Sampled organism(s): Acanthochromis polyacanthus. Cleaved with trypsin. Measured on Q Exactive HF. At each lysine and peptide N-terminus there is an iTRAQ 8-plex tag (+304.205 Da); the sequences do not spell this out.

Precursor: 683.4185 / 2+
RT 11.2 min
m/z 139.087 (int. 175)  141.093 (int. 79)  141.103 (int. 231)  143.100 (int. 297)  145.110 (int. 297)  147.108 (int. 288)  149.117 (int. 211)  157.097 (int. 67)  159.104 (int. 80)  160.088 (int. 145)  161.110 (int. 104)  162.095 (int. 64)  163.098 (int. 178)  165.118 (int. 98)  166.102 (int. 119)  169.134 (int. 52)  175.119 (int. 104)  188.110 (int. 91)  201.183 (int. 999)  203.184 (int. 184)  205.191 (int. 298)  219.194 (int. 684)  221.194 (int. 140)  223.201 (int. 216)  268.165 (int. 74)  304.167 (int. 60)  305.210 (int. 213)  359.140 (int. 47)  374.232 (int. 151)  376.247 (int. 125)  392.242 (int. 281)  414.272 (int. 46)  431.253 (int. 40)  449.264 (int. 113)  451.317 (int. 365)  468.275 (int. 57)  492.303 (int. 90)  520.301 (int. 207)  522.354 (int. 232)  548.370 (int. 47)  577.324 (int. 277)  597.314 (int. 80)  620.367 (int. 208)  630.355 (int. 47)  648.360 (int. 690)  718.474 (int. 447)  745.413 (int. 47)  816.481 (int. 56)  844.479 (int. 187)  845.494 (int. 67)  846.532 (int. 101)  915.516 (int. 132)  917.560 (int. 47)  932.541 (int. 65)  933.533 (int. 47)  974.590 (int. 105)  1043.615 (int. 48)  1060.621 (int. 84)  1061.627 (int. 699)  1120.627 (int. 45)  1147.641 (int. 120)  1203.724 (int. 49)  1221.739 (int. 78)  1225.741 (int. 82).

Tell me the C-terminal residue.
Lysine, symbol K.

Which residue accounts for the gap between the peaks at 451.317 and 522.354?
The separation is 71.037, consistent with alanine (A) at residue mass 71.037.

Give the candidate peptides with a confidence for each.
SGAGAPVAK
Assignment confidence: high
Lower-ranked matches: n/a

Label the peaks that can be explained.
  648.36 b5
  718.47 y4
  451.32 y1
  392.24 b1
  577.32 b4
  522.35 y2
  305.21 tag ion
  620.37 a5
  520.30 b3
  844.48 b7
  915.52 b8
  449.26 b2
  974.59 y8
  846.53 y6
  492.30 a3
  268.17 int APV
  816.48 a7
  745.41 b6
  630.36 b5-H2O
  917.56 y7
  431.25 b2-H2O

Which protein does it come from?
Ubiquinol-cytochrome c reductase core protein 2a (A0A3Q1FGR6), residues 248 to 256.

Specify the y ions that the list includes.
y1, y2, y4, y6, y7 and y8.

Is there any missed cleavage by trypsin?
None.